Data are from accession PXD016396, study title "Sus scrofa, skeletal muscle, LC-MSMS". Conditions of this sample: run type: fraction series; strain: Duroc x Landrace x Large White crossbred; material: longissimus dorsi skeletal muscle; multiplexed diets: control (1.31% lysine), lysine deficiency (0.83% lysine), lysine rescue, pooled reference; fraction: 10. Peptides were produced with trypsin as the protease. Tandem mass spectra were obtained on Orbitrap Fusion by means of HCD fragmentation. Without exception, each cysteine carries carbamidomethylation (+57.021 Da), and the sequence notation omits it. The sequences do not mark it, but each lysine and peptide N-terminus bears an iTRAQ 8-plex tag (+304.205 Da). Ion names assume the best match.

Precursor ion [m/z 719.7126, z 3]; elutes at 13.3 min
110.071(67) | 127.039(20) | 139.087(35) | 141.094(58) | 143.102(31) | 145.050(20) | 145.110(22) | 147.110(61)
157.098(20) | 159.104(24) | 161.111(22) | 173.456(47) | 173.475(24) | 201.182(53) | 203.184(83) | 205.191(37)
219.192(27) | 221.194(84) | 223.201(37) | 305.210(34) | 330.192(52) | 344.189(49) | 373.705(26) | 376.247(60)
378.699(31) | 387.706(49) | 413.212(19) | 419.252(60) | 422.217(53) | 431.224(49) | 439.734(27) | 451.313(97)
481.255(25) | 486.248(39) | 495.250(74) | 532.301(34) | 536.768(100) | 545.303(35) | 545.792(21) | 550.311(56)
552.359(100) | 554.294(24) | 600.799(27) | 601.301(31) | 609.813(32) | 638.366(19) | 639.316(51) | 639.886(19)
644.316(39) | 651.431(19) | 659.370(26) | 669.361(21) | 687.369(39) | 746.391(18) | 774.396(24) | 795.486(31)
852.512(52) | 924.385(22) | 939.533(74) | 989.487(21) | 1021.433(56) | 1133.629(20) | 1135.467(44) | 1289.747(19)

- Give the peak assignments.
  {"b8-H2O²⁺": 536.768, "y2": 552.359, "y1": 451.313, "b7²⁺": 495.250, "y7": 939.533, "H immonium": 110.071, "b1": 376.247, "b3": 550.311, "b6-H2O²⁺": 422.217, "y6": 852.512, "b5²⁺": 387.706, "b4²⁺": 344.189, "b6²⁺": 431.224, "b4": 687.369, "b10-H2O²⁺": 644.316, "b7-H2O²⁺": 486.248, "b3-H2O": 532.301, "whole tag": 305.210, "b9²⁺": 609.813, "b5-H2O²⁺": 378.699, "y5": 795.486, "b9-NH3²⁺": 601.301, "b9-H2O²⁺": 600.799, "a4": 659.370, "b5": 774.396, "b7": 989.487, "b4-H2O": 669.361, "y3": 651.431}

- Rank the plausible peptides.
  * ASSHSSQTQSGGSVTK, 99%

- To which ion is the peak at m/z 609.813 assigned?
  The identity of the m/z 609.813 peak is b9²⁺: the first 9 residues (ASSHSSQTQ), charge 2+.

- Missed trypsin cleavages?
  No site was missed.

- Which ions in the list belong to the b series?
  b1, b3, b4, b5, b6, b7 and b9.